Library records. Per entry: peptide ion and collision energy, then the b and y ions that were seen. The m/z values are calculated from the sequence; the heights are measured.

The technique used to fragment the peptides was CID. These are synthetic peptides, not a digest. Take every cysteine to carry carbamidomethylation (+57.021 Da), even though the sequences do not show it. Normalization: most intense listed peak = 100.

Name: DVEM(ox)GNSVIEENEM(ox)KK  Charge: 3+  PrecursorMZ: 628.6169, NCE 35
[835.374,100] (y14++)
[697.335,30] (y12++)
[770.853,30] (y13++)
[551.286,22] (y4)
[215.103,8] (b2)
[668.824,6] (y11++)
[491.181,4] (b4)
[611.803,4] (y10++)
[344.145,3] (b3)
[548.202,2] (b5)
[665.329,2] (y5)
[794.371,2] (y6)
[568.287,1] (y9++)

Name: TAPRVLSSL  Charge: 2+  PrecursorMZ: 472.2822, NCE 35
[386.240,100] (y7++)
[771.472,48] (y7)
[638.398,27] (b6)
[173.092,14] (b2)
[306.166,14] (y3)
[725.430,8] (b7)
[219.134,6] (y2)
[406.735,5] (b8++)
[812.462,5] (b8)
[270.145,2] (b3)
[419.250,2] (y4)
[426.246,2] (b4)
[525.314,2] (b5)
[421.758,1] (y8++)
[518.318,1] (y5)

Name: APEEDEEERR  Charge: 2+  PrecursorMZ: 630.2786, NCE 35
[542.209,100] (b5)
[481.712,87] (y7++)
[718.348,86] (y5)
[594.760,72] (y9++)
[359.678,63] (y5++)
[546.234,63] (y8++)
[331.220,62] (y2)
[460.263,55] (y3)
[929.337,52] (b8)
[1085.438,41] (b9)
[543.223,37] (b9++)
[589.305,37] (y4)
[800.294,37] (b7)
[417.191,31] (y6++)
[833.375,18] (y6)
[427.182,17] (b4)
[962.417,11] (y7)

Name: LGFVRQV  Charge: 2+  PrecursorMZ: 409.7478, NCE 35
[324.695,100] (y5++)
[501.314,87] (y4)
[648.383,87] (y5)
[402.246,71] (y3)
[705.404,65] (y6)
[318.181,39] (b3)
[171.113,31] (b2)
[351.208,26] (b6++)
[701.409,16] (b6)
[573.351,10] (b5)
[417.250,7] (b4)
[353.206,5] (y6++)
[246.145,3] (y2)

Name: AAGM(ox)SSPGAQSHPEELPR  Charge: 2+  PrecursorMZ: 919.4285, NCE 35
[740.394,100] (y6)
[1317.655,65] (y12)
[1098.463,42] (b12)
[877.453,21] (y7)
[964.485,21] (y8)
[659.331,20] (y12++)
[848.391,17] (y16++)
[514.298,12] (y4)
[1092.543,12] (y9)
[1566.685,12] (b16)
[385.256,11] (y3)
[883.910,11] (y17++)
[1453.601,11] (b15)
[1163.580,9] (y10)
[702.847,8] (y13++)
[746.314,8] (b9)
[1324.559,6] (b14)
[272.172,5] (y2)
[874.372,5] (b10)
[961.404,5] (b11)
[1220.602,5] (y11)
[1404.687,5] (y13)
[1491.719,5] (y14)
[521.202,3] (b6)
[643.341,3] (y5)
[618.255,2] (b7)
[675.277,2] (b8)
[819.881,2] (y15++)

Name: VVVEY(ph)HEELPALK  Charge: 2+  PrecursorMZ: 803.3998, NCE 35
[704.331,100] (y11++)
[1178.513,85] (b9)
[428.287,60] (y4)
[1179.545,39] (y9)
[936.515,35] (y8)
[541.371,31] (y5)
[1065.429,30] (b8)
[654.797,26] (y10++)
[590.276,22] (y9++)
[753.866,20] (y12++)
[670.413,19] (y6)
[1459.687,19] (b12)
[1308.587,13] (y10)
[1346.603,13] (b11)
[638.286,12] (b10++)
[673.805,12] (b11++)
[1407.656,9] (y11)
[730.347,8] (b12++)
[427.255,7] (b4)
[260.197,5] (y2)
[331.234,4] (y3)
[589.760,3] (b9++)
[1275.566,3] (b10)
[298.213,2] (b3)
[468.761,2] (y8++)
[533.218,2] (b8++)
[807.344,2] (b6)
[404.175,1] (b6++)

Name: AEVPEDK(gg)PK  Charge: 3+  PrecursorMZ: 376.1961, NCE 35
[463.751,100] (y7++)
[414.217,77] (y6++)
[201.087,26] (b2)
[244.166,21] (y2)
[300.155,12] (b3)
[442.211,8] (b7++)
[301.169,5] (y4++)
[601.330,5] (y4)
[397.208,4] (b4)
[486.303,3] (y3)
[526.251,1] (b5)
[528.272,1] (y8++)